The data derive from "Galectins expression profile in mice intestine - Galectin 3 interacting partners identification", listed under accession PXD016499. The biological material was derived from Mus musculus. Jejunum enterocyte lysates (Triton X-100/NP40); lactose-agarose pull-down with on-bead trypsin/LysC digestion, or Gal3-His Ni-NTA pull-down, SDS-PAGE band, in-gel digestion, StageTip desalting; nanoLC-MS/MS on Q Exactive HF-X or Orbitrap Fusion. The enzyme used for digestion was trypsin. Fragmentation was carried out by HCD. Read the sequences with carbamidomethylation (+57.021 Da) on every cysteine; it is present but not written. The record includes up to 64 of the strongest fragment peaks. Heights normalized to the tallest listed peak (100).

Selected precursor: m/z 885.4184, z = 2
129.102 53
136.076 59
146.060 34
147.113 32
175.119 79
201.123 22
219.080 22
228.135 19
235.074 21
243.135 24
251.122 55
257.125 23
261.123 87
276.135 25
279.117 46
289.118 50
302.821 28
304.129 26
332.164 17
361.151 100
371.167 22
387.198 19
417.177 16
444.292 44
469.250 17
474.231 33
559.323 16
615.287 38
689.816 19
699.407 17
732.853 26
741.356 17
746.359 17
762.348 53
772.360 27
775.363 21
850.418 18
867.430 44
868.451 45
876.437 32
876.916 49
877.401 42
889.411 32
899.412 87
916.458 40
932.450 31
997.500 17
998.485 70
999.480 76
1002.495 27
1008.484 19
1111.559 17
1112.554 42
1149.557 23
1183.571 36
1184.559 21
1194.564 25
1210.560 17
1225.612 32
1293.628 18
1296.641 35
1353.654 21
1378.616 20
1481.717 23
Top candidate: MFLNDFLNDQNRDK
Estimated confidence: firm
Calculated monoisotopic mass: 1768.8203 Da | Explained intensity: 18% | Cleavages seen: 7 of 13 | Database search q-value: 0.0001 | Taxon: Mus musculus | Neutral mass: 1768.822 Da
Peaks accounted for: y1 147.113 | y6 775.363 | y7 889.411 | y8 1002.495 | y9 1149.557 | y11 1378.616 | y11++ 689.816 | y12++ 746.359 | b2 279.117 | y1-H2O 129.102 | a2 251.122 | p-NH3++ 876.916